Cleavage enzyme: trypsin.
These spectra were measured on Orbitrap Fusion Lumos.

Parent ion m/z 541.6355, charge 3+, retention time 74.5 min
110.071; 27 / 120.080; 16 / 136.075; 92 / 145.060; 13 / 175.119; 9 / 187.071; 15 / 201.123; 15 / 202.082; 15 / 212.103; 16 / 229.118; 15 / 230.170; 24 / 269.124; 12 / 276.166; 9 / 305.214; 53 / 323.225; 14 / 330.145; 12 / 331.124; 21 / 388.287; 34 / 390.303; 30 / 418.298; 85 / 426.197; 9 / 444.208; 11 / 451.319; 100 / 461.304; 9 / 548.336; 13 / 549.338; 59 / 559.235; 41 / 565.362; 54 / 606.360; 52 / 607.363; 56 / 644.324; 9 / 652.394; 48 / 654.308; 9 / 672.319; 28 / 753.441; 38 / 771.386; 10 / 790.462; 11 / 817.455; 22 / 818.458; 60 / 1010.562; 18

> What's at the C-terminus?
Lysine, symbol K.

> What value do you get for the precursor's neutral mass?
Neutral mass: 1621.885 Da; formula: (m/z − 1.00728) × 3.

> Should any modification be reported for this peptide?
Yes. Reportable: a TMTpro tag on K13.

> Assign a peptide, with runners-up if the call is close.
- SGGELDIVVTSNK[+304.2071]	almost certain

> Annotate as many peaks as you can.
145.060 b_2
202.082 b_3
305.214 tag ion
331.124 b_4
426.197 b_5-H2O
444.208 b_5
451.319 y_1
548.336 y_2-NH3
559.235 b_6
565.362 y_2
644.324 a_7
652.394 y_3
654.308 b_7-H2O
672.319 b_7
753.441 y_4
771.386 b_8

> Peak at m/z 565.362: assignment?
The ion observed at m/z 565.362 is y_2. It represents the last 2 residues (NK), charge 1+.